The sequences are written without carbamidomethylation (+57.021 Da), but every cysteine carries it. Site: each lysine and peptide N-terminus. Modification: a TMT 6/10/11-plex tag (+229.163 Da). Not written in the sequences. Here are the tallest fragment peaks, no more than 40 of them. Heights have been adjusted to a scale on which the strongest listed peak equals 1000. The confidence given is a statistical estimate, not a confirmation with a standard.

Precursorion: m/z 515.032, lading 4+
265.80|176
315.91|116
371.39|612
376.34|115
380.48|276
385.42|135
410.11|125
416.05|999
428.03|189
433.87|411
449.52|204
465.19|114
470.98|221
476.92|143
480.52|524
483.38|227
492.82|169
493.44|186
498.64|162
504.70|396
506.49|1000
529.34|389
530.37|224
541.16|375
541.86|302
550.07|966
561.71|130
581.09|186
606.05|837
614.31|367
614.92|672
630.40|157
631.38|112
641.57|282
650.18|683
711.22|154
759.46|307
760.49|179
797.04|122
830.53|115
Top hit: SLVTEAENSQHQQK (confident)
Mods: only the fixed ones
Molecular formula: C81[13C]8H147N23[15N]2O30
Bonds covered: 9 of 13
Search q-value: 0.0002
Protein: Protein 4.1 (EPB41, P11171)
Protein positions: 6-19
Peak annotations: 376.34 y1, 385.42 y4^2, 449.52 y5^2, 492.82 y6^2, 550.07 y7^2, 410.11 y8^3, 650.18 y9^2, 433.87 y9^3, 476.92 y10^3, 529.34 b3, 630.40 b4, 759.46 b5, 830.53 b6, 480.52 b7^2, 581.09 b9^2 or y13^3, 614.31 y8^2 or y3-H2O, 760.49 b5 M+1

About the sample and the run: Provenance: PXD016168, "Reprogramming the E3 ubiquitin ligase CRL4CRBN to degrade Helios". The sample material stems from Homo sapiens. Sample conditions: run type: fraction series; strain: Jurkat; material: cells; health: T-cell acute lymphoblastic leukemia cell line; time: 4 hours; tmt channels: vehicle (DMSO) x3, ALV1 1 µM, ALV2 1 µM; fraction: 9. The peptides result from digestion with trypsin. The instrument in this experiment was Orbitrap Fusion Lumos; ions were fragmented by CID. Expect fragment mass errors of up to 0.5 m/z.